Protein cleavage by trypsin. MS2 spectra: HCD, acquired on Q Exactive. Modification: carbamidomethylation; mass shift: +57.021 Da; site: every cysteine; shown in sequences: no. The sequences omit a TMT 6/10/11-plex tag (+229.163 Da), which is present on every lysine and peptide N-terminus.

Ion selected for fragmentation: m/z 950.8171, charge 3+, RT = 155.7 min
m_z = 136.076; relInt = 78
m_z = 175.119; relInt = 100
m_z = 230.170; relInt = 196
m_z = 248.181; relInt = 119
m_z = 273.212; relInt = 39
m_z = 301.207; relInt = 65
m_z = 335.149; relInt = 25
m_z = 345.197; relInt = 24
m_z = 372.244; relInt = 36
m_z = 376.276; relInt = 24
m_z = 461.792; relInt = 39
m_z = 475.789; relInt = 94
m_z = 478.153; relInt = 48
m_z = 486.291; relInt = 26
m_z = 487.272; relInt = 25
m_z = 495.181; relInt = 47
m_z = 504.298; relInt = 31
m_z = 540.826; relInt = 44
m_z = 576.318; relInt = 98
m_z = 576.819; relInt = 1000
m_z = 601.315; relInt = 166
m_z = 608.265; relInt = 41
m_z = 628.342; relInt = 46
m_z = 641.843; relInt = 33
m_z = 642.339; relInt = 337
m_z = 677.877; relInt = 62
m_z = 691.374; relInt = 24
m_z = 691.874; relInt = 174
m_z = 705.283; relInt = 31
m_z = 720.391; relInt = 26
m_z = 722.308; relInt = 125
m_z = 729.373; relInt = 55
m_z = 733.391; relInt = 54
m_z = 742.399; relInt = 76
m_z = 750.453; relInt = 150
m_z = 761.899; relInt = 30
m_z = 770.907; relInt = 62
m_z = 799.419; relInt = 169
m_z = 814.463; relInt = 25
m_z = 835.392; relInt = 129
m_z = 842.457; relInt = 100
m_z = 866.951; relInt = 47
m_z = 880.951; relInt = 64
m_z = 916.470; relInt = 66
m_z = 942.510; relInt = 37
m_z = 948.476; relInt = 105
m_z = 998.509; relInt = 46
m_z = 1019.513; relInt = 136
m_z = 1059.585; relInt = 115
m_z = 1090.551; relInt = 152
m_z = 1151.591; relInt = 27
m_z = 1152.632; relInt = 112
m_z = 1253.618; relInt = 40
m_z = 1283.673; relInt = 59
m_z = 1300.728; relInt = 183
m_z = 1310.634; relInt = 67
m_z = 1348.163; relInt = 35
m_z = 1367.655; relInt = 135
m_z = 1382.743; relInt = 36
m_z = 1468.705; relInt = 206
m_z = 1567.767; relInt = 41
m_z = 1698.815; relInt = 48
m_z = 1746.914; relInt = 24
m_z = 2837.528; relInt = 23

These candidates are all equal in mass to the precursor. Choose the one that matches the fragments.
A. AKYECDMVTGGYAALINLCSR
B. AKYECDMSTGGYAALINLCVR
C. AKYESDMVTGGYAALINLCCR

The answer is C.

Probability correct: 99%
Peak annotations: 136.08 [imm(Y)]; 175.12 [y1]; 230.17 [intact tag]; 273.21 [a1]; 301.21 [b1]; 335.15 [y2]; 475.79 [b4++]; 478.15 [y3-NH3]; 495.18 [y3]; 576.82 [b6++]; 608.27 [y4]; 642.34 [b7++]; 691.87 [b8++]; 705.28 [y5-NH3]; 722.31 [y5]; 733.39 [b9-H2O++]; 742.40 [b9++]; 761.90 [b10-H2O++]; 770.91 [b10++]; 799.42 [b11++]; 835.39 [y6]; 880.95 [b12++]; 916.47 [b13++]; 948.48 [y7]; 1019.51 [y8]; 1090.55 [y9]; 1152.63 [b6]; 1253.62 [y10]; 1283.67 [b7]; 1310.63 [y11]; 1367.66 [y12]; 1382.74 [b8]; 1468.71 [y13]; 1567.77 [y14]; 1698.82 [y15]